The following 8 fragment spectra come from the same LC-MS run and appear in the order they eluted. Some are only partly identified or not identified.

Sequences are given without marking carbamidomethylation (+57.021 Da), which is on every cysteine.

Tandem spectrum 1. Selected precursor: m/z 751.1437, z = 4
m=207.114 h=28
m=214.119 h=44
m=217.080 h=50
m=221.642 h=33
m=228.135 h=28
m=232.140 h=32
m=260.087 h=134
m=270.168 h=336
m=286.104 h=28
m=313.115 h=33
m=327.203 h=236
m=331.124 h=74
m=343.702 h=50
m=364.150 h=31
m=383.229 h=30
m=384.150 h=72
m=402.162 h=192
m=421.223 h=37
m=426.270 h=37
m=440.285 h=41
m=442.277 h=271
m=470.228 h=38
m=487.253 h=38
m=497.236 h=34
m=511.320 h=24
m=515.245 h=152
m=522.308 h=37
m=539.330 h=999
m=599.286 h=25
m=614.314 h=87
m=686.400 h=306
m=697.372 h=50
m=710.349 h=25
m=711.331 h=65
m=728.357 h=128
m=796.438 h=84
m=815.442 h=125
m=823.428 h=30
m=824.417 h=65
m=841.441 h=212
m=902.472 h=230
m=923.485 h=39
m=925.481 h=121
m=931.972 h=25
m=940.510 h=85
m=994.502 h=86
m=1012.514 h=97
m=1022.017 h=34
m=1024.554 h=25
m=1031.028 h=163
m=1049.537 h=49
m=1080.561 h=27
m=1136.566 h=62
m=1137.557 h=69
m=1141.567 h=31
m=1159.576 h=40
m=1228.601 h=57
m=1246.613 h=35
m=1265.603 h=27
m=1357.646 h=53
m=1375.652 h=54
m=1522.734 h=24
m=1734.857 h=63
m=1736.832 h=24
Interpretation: SGDAAIVNLVPTKPLCVESFSEFPPLGR as its M+1 isotope (confident)
Assigned peaks: y2 at 232.140; y4 at 442.277; y4^2 at 221.642; y5 at 539.330; y5^2 at 270.168; y6 at 686.400; y6^2 at 343.702; y7 at 815.442; y8 at 902.472; y9 at 1049.537; y10 at 1136.566; y15 at 1734.857; y16^2 at 931.972; y18^2 at 1031.028; y19^2 at 1080.561; b3 at 260.087; b4 at 331.124; b5 at 402.162; b6 at 515.245; b7 at 614.314; b8 at 728.357; b9 at 841.441; b10 at 940.510; y5-17 at 522.308; y18-18^2 at 1022.017; b4-18 at 313.115; b5-18 at 384.150; b6-18 at 497.236; b8-18 at 710.349; b8-17 at 711.331; b9-18 at 823.428; b9-17 at 824.417; b10-17 at 923.485; a6 at 487.253; int VN at 214.119; int ES at 217.080; int NL at 228.135; int IVN at 327.203; int ESF at 364.150; int VNLV at 426.270; int IVNL at 440.285; int PLCVE at 599.286; int PTKPLC at 697.372

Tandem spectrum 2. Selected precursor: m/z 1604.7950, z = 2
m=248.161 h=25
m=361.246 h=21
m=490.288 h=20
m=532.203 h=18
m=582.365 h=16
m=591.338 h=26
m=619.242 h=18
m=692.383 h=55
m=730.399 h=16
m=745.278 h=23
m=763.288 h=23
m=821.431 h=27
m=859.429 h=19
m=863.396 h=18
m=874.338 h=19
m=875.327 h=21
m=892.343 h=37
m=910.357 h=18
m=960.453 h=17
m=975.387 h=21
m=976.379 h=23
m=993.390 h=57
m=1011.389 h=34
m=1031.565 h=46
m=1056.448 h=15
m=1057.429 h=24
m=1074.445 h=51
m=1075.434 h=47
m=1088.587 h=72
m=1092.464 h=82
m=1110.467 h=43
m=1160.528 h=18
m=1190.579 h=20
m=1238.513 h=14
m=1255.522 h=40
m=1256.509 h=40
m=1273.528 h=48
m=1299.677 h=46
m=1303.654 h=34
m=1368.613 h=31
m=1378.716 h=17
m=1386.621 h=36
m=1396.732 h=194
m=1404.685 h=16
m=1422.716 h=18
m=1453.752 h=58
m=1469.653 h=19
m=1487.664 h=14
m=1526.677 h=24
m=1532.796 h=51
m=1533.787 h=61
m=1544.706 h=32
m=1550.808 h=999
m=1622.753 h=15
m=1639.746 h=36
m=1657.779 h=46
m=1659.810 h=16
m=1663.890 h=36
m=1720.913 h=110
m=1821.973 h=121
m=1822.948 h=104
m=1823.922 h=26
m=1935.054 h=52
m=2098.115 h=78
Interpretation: NDSGSASGSFTVYITGLPGPPNGPLETTEITK as its M+1 isotope (confident)
Assigned peaks: y2 at 248.161; y3 at 361.246; y4 at 490.288; y5 at 591.338; y6 at 692.383; y7 at 821.431; y9 at 1031.565; y10 at 1088.587; y12 at 1299.677; y13 at 1396.732; y14 at 1453.752; y15 at 1550.808; y16 at 1663.890; y17 at 1720.913; y18 at 1821.973; y19 at 1935.054; y20 at 2098.115; b6 at 532.203; b7 at 619.242; b9 at 763.288; b10 at 910.357; b11 at 1011.389; b12 at 1110.467; b13 at 1273.528; b14 at 1386.621; b15 at 1487.664; b16 at 1544.706; b17 at 1657.779; y13-18 at 1378.716; y15-18 at 1532.796; y15-17 at 1533.787; b9-18 at 745.278; b10-18 at 892.343; b11-18 at 993.390; b12-18 at 1092.464; b13-18 at 1255.522; b13-17 at 1256.509; b14-18 at 1368.613; b15-18 at 1469.653; b16-18 at 1526.677; b17-18 at 1639.746

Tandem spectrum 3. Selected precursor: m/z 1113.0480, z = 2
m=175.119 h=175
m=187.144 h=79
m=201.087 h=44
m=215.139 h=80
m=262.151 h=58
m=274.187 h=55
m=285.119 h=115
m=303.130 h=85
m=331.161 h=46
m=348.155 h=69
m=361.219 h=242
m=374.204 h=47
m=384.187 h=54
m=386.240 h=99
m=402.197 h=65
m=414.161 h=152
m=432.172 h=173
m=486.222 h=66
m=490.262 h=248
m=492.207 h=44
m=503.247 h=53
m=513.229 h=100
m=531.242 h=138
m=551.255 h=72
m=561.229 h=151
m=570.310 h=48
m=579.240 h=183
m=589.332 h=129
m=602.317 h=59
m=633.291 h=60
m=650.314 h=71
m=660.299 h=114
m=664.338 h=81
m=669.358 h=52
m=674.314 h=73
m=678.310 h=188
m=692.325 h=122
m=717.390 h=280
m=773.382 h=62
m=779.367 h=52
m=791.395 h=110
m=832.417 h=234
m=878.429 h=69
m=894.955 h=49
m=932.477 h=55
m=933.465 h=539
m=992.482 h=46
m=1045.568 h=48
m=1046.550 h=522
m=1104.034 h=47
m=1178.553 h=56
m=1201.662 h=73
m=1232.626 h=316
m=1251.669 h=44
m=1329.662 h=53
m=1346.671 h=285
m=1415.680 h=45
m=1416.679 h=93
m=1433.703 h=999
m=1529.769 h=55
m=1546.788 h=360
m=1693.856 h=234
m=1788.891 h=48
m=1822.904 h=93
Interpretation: VSGSAEFISNWLTDQVESVR as its M+1 isotope (confident)
Assigned peaks: y1 at 175.119; y2 at 274.187; y3 at 361.219; y4 at 490.262; y5 at 589.332; y6 at 717.390; y7 at 832.417; y8 at 933.465; y9 at 1046.550; y10 at 1232.626; y11 at 1346.671; y12 at 1433.703; y13 at 1546.788; y14 at 1693.856; y15 at 1822.904; b4 at 331.161; b5 at 402.197; b6 at 531.242; b7 at 678.310; b8 at 791.395; b9 at 878.429; b11 at 1178.553; y12-17 at 1416.679; y13-17 at 1529.769; b5-18 at 384.187; b6-18 at 513.229; b7-18 at 660.299; b8-18 at 773.382; a5 at 374.204; a6 at 503.247; a7 at 650.314; precursor-17^2 at 1104.034; int LT-28 at 187.144; int AE at 201.087; int LT at 215.139; int SGSA at 303.130; int AEF at 348.155

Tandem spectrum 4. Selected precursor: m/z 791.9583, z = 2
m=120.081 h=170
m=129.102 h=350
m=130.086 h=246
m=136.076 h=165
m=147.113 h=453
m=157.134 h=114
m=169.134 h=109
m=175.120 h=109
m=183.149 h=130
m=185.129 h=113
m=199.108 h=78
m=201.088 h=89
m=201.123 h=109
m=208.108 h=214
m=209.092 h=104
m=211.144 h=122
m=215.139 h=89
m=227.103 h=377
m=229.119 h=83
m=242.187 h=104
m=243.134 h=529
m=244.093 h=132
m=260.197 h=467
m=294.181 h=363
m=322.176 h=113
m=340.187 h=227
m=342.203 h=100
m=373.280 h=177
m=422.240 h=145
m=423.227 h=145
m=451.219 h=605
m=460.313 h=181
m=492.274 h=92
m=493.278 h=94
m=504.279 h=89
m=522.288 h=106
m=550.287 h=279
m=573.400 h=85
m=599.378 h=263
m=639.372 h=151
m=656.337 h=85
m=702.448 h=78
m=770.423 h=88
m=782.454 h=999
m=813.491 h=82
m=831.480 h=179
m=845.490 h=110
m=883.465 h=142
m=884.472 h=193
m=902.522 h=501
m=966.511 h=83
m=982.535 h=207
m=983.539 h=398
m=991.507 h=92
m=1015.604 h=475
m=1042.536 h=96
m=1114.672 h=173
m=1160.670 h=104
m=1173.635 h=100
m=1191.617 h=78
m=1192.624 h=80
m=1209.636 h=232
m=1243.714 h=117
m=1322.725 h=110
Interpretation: QPIEVLAEEISLLK as its M+1 isotope (probable); else Q[Deamidated]PIEVLAEEISLLK (unlikely)
Assigned peaks, taking the likeliest candidate: y1 at 147.113; y2 at 260.197; y3 at 373.280; y4 at 460.313; y5 at 573.400; y7 at 831.480; y8 at 902.522; y9 at 1015.604; y10 at 1114.672; y11 at 1243.714; b11 at 1209.636; b12 at 1322.725; y1-18 at 129.102; y1-17 at 130.086; y2-18 at 242.187; b2-18 at 208.108; b2-17 at 209.092; b3-17 at 322.176; b4-17 at 451.219; b5-17 at 550.287; b9-18 at 991.507; b11-18 at 1191.617; precursor-18^2 at 782.454; int LA-28 at 157.134; int PI-28 at 183.149; int LA at 185.129; int AE at 201.088; int IS at 201.123; int PI at 211.144; int IE-28 at 215.139; int EV at 229.119; int IE at 243.134; int PIE at 340.187; int IEV at 342.203; b11-18 M+1 at 1192.624

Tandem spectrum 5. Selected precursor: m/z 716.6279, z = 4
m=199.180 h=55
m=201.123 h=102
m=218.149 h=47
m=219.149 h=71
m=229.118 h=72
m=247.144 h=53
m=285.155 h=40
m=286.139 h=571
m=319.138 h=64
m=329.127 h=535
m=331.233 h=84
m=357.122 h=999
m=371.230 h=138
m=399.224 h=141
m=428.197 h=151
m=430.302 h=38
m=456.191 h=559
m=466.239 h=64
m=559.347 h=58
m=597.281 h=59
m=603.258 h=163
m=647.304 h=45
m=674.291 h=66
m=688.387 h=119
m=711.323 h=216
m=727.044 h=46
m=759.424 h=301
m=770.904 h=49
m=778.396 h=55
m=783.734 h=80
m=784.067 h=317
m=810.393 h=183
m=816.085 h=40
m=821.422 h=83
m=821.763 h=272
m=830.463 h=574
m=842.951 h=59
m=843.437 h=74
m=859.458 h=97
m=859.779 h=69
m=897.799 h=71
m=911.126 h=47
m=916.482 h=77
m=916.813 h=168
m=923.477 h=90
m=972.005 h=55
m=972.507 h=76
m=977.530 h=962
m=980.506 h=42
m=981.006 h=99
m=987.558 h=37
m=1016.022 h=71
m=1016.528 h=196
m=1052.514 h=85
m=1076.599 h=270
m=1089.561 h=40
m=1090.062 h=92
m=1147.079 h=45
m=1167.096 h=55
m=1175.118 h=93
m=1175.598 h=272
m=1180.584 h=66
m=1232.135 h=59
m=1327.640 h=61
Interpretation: IGDLLGNFAQFTKKFQELVNMYQR as its M+3 isotope (likely); else IGDLLGN[Deamidated]FAQFTKKFQELVNMYQR as its M+2 isotope (unlikely); else IGDLLGNFAQ[Deamidated]FTKKFQELVNMYQR as its M+2 isotope (unlikely)
Assigned peaks, taking the likeliest candidate: y3 at 466.239; y4 at 597.281; y5 at 711.323; y6 at 810.393; y7 at 923.477; y8 at 1052.514; y9 at 1180.584; y10 at 1327.640; y13^2 at 842.951; y14^2 at 916.482; y15^2 at 980.506; y16^2 at 1016.022; y17^2 at 1089.561; y19^3 at 783.734; y20^3 at 821.422; b3 at 286.139; b4 at 399.224; y15-17^2 at 972.005; a4 at 371.230; int LGN at 285.155; int GNF at 319.138; y19^3 M+1 at 784.067; y20^3 M+1 at 821.763; y15-17^2 M+1 at 972.507; y15^2 M+1 at 981.006; y16^2 M+1 at 1016.528; y17^2 M+1 at 1090.062

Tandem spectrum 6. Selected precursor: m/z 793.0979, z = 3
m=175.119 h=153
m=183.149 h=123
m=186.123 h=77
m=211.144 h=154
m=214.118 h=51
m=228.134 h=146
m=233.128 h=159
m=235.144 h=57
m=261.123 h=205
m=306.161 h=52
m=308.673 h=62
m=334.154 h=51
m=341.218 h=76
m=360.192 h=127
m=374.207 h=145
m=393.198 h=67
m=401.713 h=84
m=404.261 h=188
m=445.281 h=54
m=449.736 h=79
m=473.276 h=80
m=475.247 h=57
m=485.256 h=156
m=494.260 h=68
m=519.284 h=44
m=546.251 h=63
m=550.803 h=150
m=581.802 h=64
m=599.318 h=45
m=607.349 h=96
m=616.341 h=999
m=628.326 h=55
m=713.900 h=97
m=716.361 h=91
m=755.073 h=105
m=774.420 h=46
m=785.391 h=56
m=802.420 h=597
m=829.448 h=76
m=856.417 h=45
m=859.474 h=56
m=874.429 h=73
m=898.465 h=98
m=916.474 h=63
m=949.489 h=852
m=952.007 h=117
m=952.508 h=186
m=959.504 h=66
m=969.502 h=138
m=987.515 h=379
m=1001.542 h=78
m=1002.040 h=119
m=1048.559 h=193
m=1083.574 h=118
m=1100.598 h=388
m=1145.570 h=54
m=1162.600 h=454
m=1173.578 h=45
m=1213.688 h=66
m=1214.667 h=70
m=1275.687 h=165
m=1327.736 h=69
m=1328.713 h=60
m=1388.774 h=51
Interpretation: IPYVGEGLSALINVFWPDTKR as its M+2 isotope (likely); else PIYVGEGLSALINVFWPDTKR as its M+2 isotope (unlikely)
Assigned peaks, taking the likeliest candidate: y1 at 175.119; y3 at 404.261; y4 at 519.284; y5 at 616.341; y5^2 at 308.673; y6 at 802.420; y6^2 at 401.713; y7 at 949.489; y7^2 at 475.247; y8 at 1048.559; y9 at 1162.600; y9^2 at 581.802; y10 at 1275.687; y11 at 1388.774; y17^2 at 952.007; y18^2 at 1001.542; b2 at 211.144; b3 at 374.207; b4 at 473.276; b7 at 716.361; b8 at 829.448; b9 at 916.474; b10 at 987.515; b11 at 1100.598; b12 at 1213.688; b13 at 1327.736; y5-17 at 599.318; y6-17 at 785.391; y6-17^2 at 393.198; y9-17 at 1145.570; b9-18 at 898.465; b10-18 at 969.502; a2 at 183.149; a4 at 445.281; int NV-28 at 186.123; int NV at 214.118; int IN at 228.134; int PY-28 at 233.128; int PY at 261.123; int FW-28 at 306.161; int FW at 334.154; int LIN at 341.218; int PYV at 360.192; y17^2 M+1 at 952.508; y18^2 M+1 at 1002.040

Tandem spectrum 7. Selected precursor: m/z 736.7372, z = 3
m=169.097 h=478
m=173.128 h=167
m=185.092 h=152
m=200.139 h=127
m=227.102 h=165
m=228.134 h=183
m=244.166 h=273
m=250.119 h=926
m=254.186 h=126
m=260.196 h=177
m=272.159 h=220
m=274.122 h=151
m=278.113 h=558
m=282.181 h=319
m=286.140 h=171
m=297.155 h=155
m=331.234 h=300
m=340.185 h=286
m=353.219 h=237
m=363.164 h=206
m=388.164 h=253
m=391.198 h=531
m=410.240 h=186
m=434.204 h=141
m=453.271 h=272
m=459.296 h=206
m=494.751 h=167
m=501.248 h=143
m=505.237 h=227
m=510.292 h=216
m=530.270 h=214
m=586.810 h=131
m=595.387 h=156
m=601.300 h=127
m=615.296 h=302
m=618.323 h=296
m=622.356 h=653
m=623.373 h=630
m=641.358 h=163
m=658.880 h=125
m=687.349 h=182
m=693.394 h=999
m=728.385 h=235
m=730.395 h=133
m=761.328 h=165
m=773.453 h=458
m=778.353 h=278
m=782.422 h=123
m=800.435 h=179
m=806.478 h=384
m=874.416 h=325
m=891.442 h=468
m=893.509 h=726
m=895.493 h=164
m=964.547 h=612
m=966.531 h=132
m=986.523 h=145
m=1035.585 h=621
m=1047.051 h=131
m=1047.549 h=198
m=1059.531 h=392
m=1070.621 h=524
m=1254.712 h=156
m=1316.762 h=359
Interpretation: NYINLCIPAIAASIAYQALK as its M+1 isotope (confident)
Assigned peaks: y2 at 260.196; y3 at 331.234; y4 at 459.296; y5 at 622.356; y6 at 693.394; y7 at 806.478; y8 at 893.509; y9 at 964.547; y10 at 1035.585; y13 at 1316.762; y13^2 at 658.880; b2 at 278.113; b3 at 391.198; b4 at 505.237; b5 at 618.323; b6 at 778.353; b7 at 891.442; b9 at 1059.531; b5-17 at 601.300; b6-17 at 761.328; b7-17 at 874.416; a2 at 250.119; precursor-18^3 at 730.395; int PA at 169.097; int IN-28 at 200.139; int IN at 228.134; int ASI at 272.159; int LC at 274.122; int IPA at 282.181; int PAIA at 353.219; int AYQ at 363.164; int NLC at 388.164; int AYQA at 434.204; int INLC at 501.248

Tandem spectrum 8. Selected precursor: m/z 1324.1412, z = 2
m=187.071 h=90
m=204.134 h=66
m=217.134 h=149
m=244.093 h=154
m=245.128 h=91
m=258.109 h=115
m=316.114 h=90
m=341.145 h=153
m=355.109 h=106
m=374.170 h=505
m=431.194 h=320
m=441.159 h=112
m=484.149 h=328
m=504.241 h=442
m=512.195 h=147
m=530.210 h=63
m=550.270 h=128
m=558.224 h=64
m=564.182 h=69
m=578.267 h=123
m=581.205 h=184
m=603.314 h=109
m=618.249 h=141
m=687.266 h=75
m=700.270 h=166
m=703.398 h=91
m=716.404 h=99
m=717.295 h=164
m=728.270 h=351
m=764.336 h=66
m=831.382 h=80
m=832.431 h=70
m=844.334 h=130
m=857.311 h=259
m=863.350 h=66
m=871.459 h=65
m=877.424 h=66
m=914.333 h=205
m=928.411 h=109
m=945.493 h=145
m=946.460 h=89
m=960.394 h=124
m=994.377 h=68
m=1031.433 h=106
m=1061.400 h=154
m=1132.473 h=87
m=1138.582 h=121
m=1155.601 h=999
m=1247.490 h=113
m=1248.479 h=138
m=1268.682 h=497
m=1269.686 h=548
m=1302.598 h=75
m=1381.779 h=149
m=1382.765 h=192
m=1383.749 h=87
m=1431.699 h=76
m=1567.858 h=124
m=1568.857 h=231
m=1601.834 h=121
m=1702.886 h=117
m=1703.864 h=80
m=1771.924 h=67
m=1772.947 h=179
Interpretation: CPNEPFEGFWILPINDLVGNEGK as its M+2 isotope (probable)
Assigned peaks: y2 at 204.134; y5 at 504.241; y6 at 603.314; y7 at 716.404; y11 at 1155.601; y12 at 1268.682; y13 at 1381.779; y14 at 1567.858; y16 at 1771.924; y11-17 at 1138.582; b3-17 at 355.109; b4-17 at 484.149; b5-17 at 581.205; b6-17 at 728.270; b7-17 at 857.311; b8-17 at 914.333; b9-17 at 1061.400; b10-17 at 1247.490; int EG at 187.071; int PF-28 at 217.134; int NE at 244.093; int PF at 245.128; int PNE at 341.145; int EPF at 374.170; int PFEG at 431.194; int PFEGFW at 764.336; y12 M+1 at 1269.686; y14 M+1 at 1568.857

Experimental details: Sample origin: Psylliodes chrysocephalus. Sample conditions: material: whole body, adult females (pool of 4). Cleavage enzyme: trypsin. Acquired on Q Exactive with HCD.